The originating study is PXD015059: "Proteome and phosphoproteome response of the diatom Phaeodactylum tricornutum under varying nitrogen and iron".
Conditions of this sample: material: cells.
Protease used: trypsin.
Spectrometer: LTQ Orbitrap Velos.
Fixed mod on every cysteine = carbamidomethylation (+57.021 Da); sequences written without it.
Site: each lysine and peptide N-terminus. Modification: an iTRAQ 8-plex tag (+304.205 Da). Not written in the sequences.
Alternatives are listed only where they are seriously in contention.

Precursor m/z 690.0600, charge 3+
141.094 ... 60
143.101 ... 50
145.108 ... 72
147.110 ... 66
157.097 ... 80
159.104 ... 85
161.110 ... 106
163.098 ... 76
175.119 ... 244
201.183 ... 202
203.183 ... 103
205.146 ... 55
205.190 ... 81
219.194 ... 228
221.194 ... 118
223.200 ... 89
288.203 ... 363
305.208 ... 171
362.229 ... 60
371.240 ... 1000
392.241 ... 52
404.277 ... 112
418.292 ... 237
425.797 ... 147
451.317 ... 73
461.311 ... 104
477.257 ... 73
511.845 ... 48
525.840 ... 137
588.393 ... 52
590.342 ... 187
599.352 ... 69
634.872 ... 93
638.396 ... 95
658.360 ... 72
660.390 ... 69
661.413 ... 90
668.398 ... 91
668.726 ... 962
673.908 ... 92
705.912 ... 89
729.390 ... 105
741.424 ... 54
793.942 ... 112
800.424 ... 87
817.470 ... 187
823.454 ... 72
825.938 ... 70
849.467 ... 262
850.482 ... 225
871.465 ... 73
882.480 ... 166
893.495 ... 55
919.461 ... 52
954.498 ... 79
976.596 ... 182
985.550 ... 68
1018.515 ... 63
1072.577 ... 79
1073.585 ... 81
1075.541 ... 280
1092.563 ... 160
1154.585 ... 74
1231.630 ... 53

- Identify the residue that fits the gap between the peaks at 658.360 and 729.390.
  The peaks are 71.030 apart, matching alanine (A) with residue mass 71.037.

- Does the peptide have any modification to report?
  Yes, it has oxidation on M5.

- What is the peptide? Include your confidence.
  IKAEM(+15.99)AAAATDPVR
Confidence: high

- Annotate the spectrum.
  175.119 [y1], 371.240 [y3], 418.292 [b1], 425.797 [b2++], 525.840 [b4++], 599.352 [b5++], 634.872 [b6++], 658.360 [y6], 668.726 [p-CH4SO+++], 705.912 [b8++], 729.390 [y7], 741.424 [b9++], 793.942 [y13-CH4SO++], 800.424 [y8], 825.938 [y13++], 849.467 [b11++], 871.465 [y9], 954.498 [y10-CH4SO], 1018.515 [y10]

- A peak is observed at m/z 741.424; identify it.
  The identity of the m/z 741.424 peak is b9++: the first 9 residues (IKAEMAAAA), charge 2+.

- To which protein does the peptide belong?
  Coatomer subunit alpha (PHATRDRAFT_21929, B7G4Z7), residues 1115 to 1128.